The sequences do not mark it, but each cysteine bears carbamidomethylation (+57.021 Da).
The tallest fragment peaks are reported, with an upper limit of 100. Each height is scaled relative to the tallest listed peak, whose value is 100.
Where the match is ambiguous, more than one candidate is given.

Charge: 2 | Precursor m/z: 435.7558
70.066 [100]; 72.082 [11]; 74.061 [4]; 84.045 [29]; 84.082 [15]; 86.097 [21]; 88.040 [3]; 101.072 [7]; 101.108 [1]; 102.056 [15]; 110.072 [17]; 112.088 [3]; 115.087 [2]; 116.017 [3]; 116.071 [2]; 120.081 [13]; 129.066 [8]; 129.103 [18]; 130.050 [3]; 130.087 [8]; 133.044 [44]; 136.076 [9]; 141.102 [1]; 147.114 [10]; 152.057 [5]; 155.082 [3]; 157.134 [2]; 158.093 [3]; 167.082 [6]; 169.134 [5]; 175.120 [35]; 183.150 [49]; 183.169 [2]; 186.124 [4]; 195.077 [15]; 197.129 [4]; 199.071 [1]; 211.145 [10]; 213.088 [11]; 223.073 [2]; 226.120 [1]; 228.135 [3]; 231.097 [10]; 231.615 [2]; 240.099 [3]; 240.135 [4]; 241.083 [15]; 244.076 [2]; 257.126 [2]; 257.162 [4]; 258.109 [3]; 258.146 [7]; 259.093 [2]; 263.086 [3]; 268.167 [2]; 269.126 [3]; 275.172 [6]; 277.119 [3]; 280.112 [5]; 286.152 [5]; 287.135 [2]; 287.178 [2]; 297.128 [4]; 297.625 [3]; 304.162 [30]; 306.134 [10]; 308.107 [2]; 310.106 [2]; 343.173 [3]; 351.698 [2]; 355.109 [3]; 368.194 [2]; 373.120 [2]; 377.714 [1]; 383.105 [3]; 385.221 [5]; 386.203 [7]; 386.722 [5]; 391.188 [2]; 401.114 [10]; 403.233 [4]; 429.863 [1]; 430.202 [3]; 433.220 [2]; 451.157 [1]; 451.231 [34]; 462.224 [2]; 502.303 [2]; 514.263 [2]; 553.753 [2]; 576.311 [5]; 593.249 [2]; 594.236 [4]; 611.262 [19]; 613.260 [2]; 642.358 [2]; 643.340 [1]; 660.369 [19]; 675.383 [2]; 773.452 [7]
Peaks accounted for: 147.114 is y1, 275.172 is y2, 403.233 is y3, 502.303 is y4, 660.369 is y6, 773.452 is y7, 211.145 is b2, 268.167 is b3, 129.103 is y1-H2O, 130.087 is y1-NH3, 257.162 is y2-H2O, 258.146 is y2-NH3, 385.221 is y3-H2O, 386.203 is y3-NH3, 642.358 is y6-H2O, 643.340 is y6-NH3, 183.150 is a2, 70.066 is imm P, 72.082 is imm V, 74.061 is imm T, 84.045 is imm Q-NH3, 84.082 is imm K-NH3, 86.097 is imm L/I, 101.072 is imm Q, 101.108 is imm K
Candidate sequences: {"PLGTVQQK": "95%"}
Modifications: none | Intensity explained: 44% | Bond coverage: 7 of 7 | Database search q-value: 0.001 | Organism: Homo sapiens | Neutral mass: 869.497 Da | Residues whose order the peaks leave open: none

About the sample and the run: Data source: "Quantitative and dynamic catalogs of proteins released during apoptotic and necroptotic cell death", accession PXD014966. The sample was prepared from Homo sapiens. The proteins were cleaved with trypsin. Method used for fragmentation: HCD.